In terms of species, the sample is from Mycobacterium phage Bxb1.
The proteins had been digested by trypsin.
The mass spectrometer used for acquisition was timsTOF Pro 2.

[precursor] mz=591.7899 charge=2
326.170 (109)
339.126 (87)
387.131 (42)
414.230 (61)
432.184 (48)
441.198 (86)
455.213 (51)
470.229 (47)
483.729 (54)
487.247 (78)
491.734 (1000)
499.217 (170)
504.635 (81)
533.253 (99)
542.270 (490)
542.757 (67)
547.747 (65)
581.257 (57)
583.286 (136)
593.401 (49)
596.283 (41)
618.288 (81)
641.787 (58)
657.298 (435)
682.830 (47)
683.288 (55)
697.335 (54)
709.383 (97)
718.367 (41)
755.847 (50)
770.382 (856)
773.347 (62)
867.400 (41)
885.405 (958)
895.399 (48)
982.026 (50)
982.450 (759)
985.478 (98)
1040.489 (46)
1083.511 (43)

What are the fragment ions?
542.270 -> y4; 657.298 -> y5 +D; 770.382 -> y6 +L; 885.405 -> y7 +D; 982.450 -> y8 +P; 491.734 -> y8(2+); 1083.511 -> y9 +T; 867.400 -> y7-H2O; 533.253 -> y9-H2O(2+); 326.170 -> internal-PDL; 441.198 -> internal-PDLD

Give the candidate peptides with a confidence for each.
VTPDLDGFYR
ID confidence: confident

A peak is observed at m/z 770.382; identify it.
m/z 770.382 represents y6, namely the last 6 residues (LDGFYR), charge 1+.

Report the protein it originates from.
Tapemeasure protein (22, Q9B099), residues 14 to 23.

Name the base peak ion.
m/z 491.734 is y8(2+): the last 8 residues (PDLDGFYR), charge 2+.